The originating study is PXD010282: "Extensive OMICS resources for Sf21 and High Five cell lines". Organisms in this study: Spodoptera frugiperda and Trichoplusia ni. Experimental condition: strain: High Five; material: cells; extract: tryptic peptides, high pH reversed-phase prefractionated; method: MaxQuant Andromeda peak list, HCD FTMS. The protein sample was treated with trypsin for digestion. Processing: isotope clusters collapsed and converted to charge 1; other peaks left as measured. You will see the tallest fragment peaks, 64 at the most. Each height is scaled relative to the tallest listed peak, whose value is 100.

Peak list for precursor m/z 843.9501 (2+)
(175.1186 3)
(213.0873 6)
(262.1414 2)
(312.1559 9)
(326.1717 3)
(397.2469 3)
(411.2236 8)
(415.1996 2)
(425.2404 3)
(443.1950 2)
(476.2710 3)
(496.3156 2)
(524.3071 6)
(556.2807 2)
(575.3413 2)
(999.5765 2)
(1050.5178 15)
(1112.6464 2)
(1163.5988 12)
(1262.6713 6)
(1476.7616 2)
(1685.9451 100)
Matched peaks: 262.14: y2 | 312.16: internal-PDV | 326.17: b3 | 397.25: a4 | 411.22: internal-PDVV | 425.24: b4 | 476.27: y4 | 496.32: a5 | 524.31: b5 | 575.34: y5 | 1050.52: y10 | 1163.60: y11 | 1262.67: y12 | 1476.76: y14
Sequences that fit:
1) IPDVVIGADTMVTLDK	99%
Chemical formula: C74H127N17O25S | Matched intensity: 39% | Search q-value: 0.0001 | Neutral mass: 1685.886 Da | Order not fixed by the main ion series: I1-P2, G7-M11, T13-L14, D15-K16